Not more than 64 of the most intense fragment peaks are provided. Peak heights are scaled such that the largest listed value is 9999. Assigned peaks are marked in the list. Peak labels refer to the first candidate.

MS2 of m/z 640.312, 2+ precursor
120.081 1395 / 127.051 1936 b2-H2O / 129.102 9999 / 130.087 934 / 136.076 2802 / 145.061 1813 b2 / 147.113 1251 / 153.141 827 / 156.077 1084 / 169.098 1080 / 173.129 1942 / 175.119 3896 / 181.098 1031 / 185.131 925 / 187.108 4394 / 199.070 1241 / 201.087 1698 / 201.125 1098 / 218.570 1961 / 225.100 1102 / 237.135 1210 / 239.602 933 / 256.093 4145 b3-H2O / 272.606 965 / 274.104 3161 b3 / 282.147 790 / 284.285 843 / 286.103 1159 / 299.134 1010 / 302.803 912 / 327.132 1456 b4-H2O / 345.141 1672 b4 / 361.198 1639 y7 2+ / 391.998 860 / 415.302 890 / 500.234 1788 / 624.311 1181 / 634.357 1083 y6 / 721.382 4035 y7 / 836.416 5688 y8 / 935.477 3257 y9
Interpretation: GSEAVDSTLSRAS (99%)
Molecular formula: C50H86N16O23
Theoretical neutral mass: 1278.6052 Da
Protein match: Uncharacterized protein (NFIA_059970, A1DPC0)
Position in protein: 398-410
Specificity: one end was not made by the enzyme

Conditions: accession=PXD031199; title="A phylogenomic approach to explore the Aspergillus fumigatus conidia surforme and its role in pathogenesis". Sample details: material: conidial surface peptides (trypsin shaving); medium: potato dextrose agar. The proteins were cleaved with trypsin. For these measurements the instrument was Q Exactive HF.